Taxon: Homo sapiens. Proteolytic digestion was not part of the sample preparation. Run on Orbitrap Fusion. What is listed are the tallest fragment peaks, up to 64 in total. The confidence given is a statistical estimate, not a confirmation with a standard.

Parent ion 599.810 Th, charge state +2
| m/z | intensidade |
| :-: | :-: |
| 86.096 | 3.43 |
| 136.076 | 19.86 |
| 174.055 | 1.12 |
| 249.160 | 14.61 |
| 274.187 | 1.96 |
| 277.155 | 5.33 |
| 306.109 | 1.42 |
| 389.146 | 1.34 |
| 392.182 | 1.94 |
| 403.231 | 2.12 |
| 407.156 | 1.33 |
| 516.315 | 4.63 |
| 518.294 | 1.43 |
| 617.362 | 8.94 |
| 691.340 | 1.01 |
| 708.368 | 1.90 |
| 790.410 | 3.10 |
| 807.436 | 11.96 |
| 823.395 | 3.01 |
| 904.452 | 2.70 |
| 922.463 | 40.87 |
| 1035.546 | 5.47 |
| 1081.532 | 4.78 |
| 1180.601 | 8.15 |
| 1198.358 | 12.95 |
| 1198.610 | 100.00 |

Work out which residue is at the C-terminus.
The residue is valine (V).

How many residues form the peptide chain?
9 residues.

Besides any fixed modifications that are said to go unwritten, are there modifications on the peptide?
No reportable modification.

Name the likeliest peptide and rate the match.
{"YLEIYNERV": "good, 95%"}

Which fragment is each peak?
L/I immonium = 86.096 | Y immonium = 136.076 | a2 = 249.160 | y2 = 274.187 | b2 = 277.155 | internal YNE-H2O = 389.146 | y3 = 403.231 | internal YNE = 407.156 | y7-H2O = 904.452 | y7 = 922.463 | y8 = 1035.546 | b8 = 1081.532 | parent = 1198.610

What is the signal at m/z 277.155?
The peak at m/z 277.155 is assigned to b2, which represents the first 2 residues (YL), charge 1+.